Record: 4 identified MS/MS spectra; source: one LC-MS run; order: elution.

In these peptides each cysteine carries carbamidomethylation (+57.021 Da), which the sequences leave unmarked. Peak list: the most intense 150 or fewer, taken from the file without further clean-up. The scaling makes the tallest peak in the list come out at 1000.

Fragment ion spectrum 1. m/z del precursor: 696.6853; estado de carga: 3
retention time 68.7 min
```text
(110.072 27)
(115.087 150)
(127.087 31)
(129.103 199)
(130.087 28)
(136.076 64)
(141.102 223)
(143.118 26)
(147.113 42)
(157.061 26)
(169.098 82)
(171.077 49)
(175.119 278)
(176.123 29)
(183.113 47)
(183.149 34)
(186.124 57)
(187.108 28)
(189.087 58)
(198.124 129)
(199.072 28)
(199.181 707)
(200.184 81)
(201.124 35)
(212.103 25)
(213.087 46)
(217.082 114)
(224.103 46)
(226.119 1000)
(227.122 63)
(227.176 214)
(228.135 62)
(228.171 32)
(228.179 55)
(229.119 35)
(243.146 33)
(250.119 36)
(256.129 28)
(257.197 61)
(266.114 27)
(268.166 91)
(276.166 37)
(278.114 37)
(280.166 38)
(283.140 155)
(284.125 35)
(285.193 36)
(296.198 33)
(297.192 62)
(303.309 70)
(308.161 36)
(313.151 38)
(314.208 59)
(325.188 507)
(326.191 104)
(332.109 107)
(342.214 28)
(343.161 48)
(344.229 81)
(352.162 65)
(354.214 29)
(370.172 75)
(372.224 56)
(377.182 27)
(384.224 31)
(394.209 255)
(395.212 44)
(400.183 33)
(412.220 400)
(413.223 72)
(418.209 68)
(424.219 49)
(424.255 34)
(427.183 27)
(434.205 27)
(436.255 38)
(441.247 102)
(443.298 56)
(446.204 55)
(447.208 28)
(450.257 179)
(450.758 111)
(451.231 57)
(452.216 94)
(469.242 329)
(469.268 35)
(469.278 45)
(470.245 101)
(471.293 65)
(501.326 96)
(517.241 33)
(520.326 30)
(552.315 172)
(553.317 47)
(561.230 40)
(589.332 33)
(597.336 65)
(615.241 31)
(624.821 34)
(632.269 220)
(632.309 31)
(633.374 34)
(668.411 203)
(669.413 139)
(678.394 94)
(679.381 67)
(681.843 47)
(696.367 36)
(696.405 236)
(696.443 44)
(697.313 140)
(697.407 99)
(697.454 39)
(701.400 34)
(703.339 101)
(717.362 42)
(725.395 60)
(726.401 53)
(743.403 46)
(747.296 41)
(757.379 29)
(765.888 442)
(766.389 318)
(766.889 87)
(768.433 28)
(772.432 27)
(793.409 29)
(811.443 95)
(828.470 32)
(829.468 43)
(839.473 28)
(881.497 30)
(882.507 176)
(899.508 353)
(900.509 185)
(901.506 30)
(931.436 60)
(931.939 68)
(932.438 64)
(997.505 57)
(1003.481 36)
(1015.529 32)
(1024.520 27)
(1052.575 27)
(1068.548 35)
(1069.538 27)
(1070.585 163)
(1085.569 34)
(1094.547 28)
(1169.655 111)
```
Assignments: 175.119 -> y1 +R | 501.326 -> y4 +GIR | 828.470 -> y7 +PTE | 899.508 -> y8 +A | 450.257 -> y8^2 | 1085.569 -> y10 +AD | 624.821 -> y11^2 +Y | 681.843 -> y12^2 +N | 717.362 -> y13^2 +A | 765.888 -> y14^2 +P | 931.436 -> y17^2 +SED | 227.176 -> b2 +LL | 314.208 -> b3 +S | 1003.481 -> b9 | 811.443 -> y7-NH3 | 881.497 -> y8-H2O | 997.505 -> y9-NH3 | 1068.548 -> y10-NH3 | 757.379 -> y14-NH3^2 | 296.198 -> b3-H2O | 199.181 -> a2 | 283.140 -> int. PAN | 284.125 -> int. DPA | 332.109 -> int. SED | 446.204 -> int. PANY | 517.241 -> int. PANYA | 632.269 -> int. PANYAD | 136.076 -> imm(Y) | 176.123 -> y1 M+1 | 200.184 -> a2 M+1 | 228.179 -> b2 M+1 | 447.208 -> int. PANY M+1 | 450.758 -> y8^2 M+1 | 766.389 -> y14^2 M+1 | 766.889 -> y14^2 M+2 | 900.509 -> y8 M+1 | 901.506 -> y8 M+2 | 931.939 -> y17^2 M+1 | 932.438 -> y17^2 M+2
Candidates:
1. LLSEDPANYADAPTEGIRR (almost certain, 99%)
Mods: none | Chemical formula: C89H142N26O32 | Matched intensity: 34%

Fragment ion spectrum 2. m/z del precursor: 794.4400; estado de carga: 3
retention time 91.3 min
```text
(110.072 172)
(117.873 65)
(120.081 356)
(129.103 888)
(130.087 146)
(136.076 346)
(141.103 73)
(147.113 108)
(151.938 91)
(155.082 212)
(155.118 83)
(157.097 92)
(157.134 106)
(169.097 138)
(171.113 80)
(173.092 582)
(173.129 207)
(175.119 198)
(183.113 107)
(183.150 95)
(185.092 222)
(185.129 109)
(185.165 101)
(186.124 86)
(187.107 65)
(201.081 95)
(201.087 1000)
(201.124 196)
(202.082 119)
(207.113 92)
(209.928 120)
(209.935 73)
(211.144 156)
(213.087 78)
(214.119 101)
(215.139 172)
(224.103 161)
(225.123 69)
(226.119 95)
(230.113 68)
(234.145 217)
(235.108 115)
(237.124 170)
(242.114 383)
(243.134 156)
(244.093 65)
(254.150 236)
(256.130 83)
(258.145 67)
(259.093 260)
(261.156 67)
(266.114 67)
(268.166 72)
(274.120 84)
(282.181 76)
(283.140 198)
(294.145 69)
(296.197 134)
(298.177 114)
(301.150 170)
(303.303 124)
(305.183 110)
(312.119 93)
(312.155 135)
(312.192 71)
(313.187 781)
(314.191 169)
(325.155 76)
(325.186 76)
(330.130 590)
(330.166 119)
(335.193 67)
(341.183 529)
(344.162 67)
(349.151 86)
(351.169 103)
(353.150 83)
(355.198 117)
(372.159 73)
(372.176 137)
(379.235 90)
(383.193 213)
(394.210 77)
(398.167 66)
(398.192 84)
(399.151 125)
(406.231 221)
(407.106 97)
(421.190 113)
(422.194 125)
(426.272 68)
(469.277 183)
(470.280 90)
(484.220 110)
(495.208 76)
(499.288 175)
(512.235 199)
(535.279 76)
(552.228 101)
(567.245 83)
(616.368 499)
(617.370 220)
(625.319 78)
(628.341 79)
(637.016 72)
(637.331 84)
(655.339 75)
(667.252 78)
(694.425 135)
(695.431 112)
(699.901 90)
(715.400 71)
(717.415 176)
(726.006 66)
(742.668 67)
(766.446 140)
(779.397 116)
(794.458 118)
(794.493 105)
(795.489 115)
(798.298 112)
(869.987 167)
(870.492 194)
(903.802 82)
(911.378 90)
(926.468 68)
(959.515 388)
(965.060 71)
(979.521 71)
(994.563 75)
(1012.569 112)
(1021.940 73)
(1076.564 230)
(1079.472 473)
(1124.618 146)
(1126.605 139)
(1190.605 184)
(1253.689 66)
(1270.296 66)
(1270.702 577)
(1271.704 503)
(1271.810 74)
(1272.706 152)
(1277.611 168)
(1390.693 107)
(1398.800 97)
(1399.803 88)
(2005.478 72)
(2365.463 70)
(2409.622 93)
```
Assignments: 147.113 -> y1 +K | 234.145 -> y2 +S | 305.183 -> y3 +A | 406.231 -> y4 +T | 616.368 -> y6 +PL | 717.415 -> y7 +T | 1270.702 -> y12 | 1398.800 -> y13 +K | 699.901 -> y13^2 | 869.987 -> y17^2 | 201.087 -> b2 +AE | 330.130 -> b3 +E | 129.103 -> y1-H2O | 130.087 -> y1-NH3 | 312.119 -> b3-H2O | 512.235 -> b5-H2O | 625.319 -> b6-H2O | 173.092 -> a2 | 224.103 -> int. PSG-H2O | 242.114 -> int. PSG | 298.177 -> int. SLP | 312.155 -> int. ELS-H2O | 312.192 -> int. TPL | 313.187 -> int. KPS | 330.166 -> int. ELS | 341.183 -> int. PSGV | 355.198 -> int. LPSG | 372.176 -> int. EEL | 426.272 -> int. KPSI | 469.277 -> int. PSGVK | 655.339 -> int. PSIQQT | 314.191 -> int. KPS M+1 | 470.280 -> int. PSGVK M+1 | 617.370 -> y6 M+1 | 870.492 -> y17^2 M+1 | 1271.704 -> y12 M+1 | 1272.706 -> y12 M+2 | 1399.803 -> y13 M+1
Candidates:
1. AEELSLPSGVKPSIQQTPLTASK (almost certain, 99%)
Mods: none | Chemical formula: C104H177N27O36 | Matched intensity: 43%

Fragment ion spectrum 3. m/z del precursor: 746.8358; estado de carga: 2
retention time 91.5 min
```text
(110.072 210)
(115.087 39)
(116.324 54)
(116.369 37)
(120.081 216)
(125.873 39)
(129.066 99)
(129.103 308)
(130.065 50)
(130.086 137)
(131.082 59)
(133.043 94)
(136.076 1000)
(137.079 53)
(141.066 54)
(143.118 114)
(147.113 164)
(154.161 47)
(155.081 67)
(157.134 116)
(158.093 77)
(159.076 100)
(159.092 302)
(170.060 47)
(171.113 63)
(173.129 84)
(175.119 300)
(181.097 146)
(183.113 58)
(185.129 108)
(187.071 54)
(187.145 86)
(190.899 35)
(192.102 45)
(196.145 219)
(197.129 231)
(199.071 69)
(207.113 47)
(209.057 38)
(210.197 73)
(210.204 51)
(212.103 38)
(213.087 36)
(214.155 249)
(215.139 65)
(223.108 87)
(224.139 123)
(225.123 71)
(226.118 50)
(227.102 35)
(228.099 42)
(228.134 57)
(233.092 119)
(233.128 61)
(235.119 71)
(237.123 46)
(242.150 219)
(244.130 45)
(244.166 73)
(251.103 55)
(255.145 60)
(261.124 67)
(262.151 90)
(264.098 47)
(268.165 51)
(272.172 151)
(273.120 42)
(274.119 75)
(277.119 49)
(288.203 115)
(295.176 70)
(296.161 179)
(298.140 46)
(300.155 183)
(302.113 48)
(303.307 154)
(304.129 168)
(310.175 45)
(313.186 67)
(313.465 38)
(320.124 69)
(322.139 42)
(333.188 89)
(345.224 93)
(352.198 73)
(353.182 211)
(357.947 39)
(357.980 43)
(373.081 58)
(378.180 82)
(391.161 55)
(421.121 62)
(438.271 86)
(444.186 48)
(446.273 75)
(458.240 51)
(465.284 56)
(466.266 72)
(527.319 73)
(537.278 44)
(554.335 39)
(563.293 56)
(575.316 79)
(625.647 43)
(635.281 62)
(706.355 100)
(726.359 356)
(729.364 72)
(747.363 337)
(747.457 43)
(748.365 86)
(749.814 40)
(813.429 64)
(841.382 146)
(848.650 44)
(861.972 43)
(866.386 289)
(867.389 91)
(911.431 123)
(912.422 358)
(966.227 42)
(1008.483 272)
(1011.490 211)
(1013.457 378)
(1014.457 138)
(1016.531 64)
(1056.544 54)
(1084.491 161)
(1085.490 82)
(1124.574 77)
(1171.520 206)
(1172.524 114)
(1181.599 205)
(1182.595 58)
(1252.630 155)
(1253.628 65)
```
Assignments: 175.119 -> y1 +R | 262.151 -> y2 +S | 333.188 -> y3 +A | 446.273 -> y4 +L | 575.316 -> y5 +E | 706.355 -> y6 +M | 866.386 -> y7 +C | 1013.457 -> y8 +F | 1084.491 -> y9 +A | 1171.520 -> y10 +S | 159.076 -> b2 +AS | 322.139 -> b3 +Y | 158.093 -> y1-NH3 | 141.066 -> b2-H2O | 304.129 -> b3-H2O | 391.161 -> b4-H2O | 131.082 -> a2 | 421.121 -> int. CME | 120.081 -> imm(F) | 133.043 -> imm(C(cam)) | 136.076 -> imm(Y) | 137.079 -> imm(Y) M+1 | 867.389 -> y7 M+1 | 1014.457 -> y8 M+1 | 1085.490 -> y9 M+1 | 1172.524 -> y10 M+1
Candidates:
1. ASYSAFCMELASR (almost certain, 99%)
Mods: only the fixed ones | Chemical formula: C63H97N17O21S2 | Matched intensity: 28%
Apparently also in the isolation window: LADWPYIEQCAK (2+), giving 147.113 -> y1 | 185.129 -> b2 | 300.155 -> b3 | 378.180 -> y3 | 635.281 -> y5 | 748.365 -> y6 | 911.431 -> y7 | 1008.483 -> y8

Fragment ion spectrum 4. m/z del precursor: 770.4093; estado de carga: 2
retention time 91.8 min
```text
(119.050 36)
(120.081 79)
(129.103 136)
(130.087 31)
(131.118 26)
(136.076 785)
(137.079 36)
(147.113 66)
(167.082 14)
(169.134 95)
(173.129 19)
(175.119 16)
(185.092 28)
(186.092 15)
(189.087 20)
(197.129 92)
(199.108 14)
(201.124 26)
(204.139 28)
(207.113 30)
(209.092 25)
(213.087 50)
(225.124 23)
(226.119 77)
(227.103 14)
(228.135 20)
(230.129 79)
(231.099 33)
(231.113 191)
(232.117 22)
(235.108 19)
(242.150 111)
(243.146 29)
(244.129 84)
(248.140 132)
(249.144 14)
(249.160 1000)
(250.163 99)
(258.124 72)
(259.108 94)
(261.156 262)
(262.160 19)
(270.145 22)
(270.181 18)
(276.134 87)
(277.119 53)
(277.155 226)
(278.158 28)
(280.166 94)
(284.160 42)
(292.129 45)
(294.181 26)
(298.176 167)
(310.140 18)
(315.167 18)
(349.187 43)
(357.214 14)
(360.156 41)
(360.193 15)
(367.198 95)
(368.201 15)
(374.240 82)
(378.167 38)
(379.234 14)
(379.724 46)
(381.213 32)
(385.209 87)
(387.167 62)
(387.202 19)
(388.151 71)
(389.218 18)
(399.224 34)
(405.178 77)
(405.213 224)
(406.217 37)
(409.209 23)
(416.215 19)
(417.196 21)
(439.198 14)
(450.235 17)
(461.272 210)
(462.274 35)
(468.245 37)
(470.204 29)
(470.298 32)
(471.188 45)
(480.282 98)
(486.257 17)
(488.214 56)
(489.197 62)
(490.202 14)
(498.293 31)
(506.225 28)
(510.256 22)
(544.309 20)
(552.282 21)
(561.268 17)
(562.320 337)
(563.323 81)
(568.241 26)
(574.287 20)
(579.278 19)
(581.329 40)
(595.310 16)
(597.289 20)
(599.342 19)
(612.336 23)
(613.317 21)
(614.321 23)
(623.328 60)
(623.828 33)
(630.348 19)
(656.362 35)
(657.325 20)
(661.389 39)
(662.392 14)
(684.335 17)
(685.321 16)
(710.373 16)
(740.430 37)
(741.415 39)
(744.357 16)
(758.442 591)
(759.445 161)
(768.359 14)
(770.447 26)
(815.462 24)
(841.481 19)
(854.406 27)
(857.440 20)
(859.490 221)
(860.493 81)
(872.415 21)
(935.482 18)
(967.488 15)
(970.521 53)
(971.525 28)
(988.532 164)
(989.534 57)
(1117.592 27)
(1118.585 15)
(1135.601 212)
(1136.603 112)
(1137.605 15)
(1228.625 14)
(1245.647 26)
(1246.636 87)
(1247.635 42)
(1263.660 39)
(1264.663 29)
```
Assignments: 147.113 -> y1 +K | 261.156 -> y2 +N | 374.240 -> y3 +I | 461.272 -> y4 +S | 562.320 -> y5 +T | 661.389 -> y6 +V | 758.442 -> y7 +P | 379.724 -> y7^2 | 859.490 -> y8 +T | 988.532 -> y9 +E | 1135.601 -> y10 +F | 1263.660 -> y11 +Q | 277.155 -> b2 +YI | 405.213 -> b3 +Q | 552.282 -> b4 +F | 129.103 -> y1-H2O | 130.087 -> y1-NH3 | 243.146 -> y2-H2O | 244.129 -> y2-NH3 | 357.214 -> y3-NH3 | 544.309 -> y5-H2O | 740.430 -> y7-H2O | 741.415 -> y7-NH3 | 841.481 -> y8-H2O | 970.521 -> y9-H2O | 486.257 -> y9-NH3^2 | 1117.592 -> y10-H2O | 1245.647 -> y11-H2O | 1246.636 -> y11-NH3 | 623.328 -> y11-H2O^2 | 387.202 -> b3-H2O | 249.160 -> a2 | 169.134 -> int. PV-CO | 173.129 -> int. VT-CO | 189.087 -> int. TS | 197.129 -> int. PV | 199.108 -> int. TP | 201.124 -> int. VT | 213.087 -> int. ET-H2O | 228.135 -> int. IN | 231.099 -> int. ET | 242.150 -> int. IQ | 248.140 -> int. QF-CO | 259.108 -> int. FE-H2O | 276.134 -> int. QF | 277.119 -> int. FE | 280.166 -> int. TPV-H2O | 298.176 -> int. TPV | 315.167 -> int. SIN | 360.156 -> int. FET-H2O | 378.167 -> int. FET | 385.209 -> int. PVTS | 387.167 -> int. QFE-H2O | 389.218 -> int. IQF | 399.224 -> int. TPVT | 405.178 -> int. QFE | 416.215 -> int. TSIN | 498.293 -> int. PVTSI | 506.225 -> int. QFET | 612.336 -> int. PVTSIN | 120.081 -> imm(F) | 136.076 -> imm(Y) | 137.079 -> imm(Y) M+1 | 249.144 -> int. QF-CO M+1 | 250.163 -> a2 M+1 | 262.160 -> y2 M+1 | 278.158 -> b2 M+1 | 406.217 -> b3 M+1 | 462.274 -> y4 M+1 | 563.323 -> y5 M+1 | 623.828 -> y11-H2O^2 M+1 | 662.392 -> y6 M+1 | 759.445 -> y7 M+1 | 860.493 -> y8 M+1 | 971.525 -> y9-H2O M+1 | 989.534 -> y9 M+1 | 1136.603 -> y10 M+1 | 1137.605 -> y10 M+2 | 1247.635 -> y11-NH3 M+1 | 1264.663 -> y11 M+1
Candidates:
1. YIQFETPVTSINK (almost certain, 99%)
Mods: none | Chemical formula: C71H110N16O22 | Matched intensity: 78%

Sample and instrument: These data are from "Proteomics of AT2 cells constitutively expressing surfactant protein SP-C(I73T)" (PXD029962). The origin of the sample is Mus musculus. Recorded for this sample: strain: C57BL/6J; material: isolated lung alveolar type 2 cells; genotype: Sftpc I73T knock-in (I73T/CreERT). Digestion of the proteins employed trypsin. Tandem mass spectra were obtained on Q Exactive HF by means of HCD fragmentation.